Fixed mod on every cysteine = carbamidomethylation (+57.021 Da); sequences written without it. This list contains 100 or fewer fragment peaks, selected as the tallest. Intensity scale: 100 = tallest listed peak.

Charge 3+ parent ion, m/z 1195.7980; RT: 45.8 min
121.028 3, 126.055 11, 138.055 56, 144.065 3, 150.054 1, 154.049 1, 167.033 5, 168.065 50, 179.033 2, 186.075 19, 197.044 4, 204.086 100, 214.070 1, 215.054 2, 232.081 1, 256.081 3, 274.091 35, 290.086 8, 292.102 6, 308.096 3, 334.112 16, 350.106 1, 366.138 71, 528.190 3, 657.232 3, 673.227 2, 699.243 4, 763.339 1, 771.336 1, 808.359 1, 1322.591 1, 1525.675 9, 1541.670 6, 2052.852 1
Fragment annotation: nothing assigned
Ranking: none found
Precursor neutral mass: 3584.372 Da

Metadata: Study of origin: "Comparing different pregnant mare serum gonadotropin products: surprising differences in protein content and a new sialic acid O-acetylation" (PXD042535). Sample: Equus caballus. The study compares the protein composition and the site-specific N-glycosylation of four commercial pregnant mare serum gonadotropin (equine chorionic gonadotropin) products by proteomics. Each product is one run, analysed for protein identification and glycopeptides. Experimental condition: material: pregnant mare serum gonadotropin product; product: company D. Peptides were generated by digestion with trypsin. For these measurements the instrument was Q Exactive.